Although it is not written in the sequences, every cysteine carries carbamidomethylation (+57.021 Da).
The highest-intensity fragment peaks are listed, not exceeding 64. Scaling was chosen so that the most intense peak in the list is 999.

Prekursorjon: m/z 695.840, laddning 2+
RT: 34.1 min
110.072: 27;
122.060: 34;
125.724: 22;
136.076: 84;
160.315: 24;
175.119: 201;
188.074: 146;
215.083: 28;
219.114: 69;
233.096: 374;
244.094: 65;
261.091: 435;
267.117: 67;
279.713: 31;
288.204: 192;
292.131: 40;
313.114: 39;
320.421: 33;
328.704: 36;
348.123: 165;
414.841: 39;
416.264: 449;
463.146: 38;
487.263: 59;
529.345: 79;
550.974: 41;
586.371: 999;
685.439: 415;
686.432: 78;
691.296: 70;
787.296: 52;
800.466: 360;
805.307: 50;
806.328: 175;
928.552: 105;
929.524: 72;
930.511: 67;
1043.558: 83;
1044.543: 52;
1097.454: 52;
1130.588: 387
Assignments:
m/z 175.119: y1
m/z 288.204: y2
m/z 416.264: y3
m/z 529.345: y4
m/z 586.371: y5
m/z 685.439: y6
m/z 800.466: y7
m/z 1043.558: y9
m/z 1130.588: y10
m/z 261.091: b2
m/z 348.123: b3
m/z 463.146: b4
m/z 805.307: b7
m/z 787.296: b7-H2O
m/z 233.096: a2
m/z 244.094: int(DQ)
Assignment: MESDQDVGIQLR
Reliability: 0.99
Competing matches: none
Modifications: none; Molecular formula: C56H95N17O22S; Intensity explained: 74%; Protein match: Ephrin type-A receptor 1 (EPHA1, P21709); Protein's organism: Homo sapiens; Precursor neutral mass: 1389.665 Da; Order not fixed by the main ion series: M1-E2

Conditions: This one is from Homo sapiens. Dissociation method: HCD.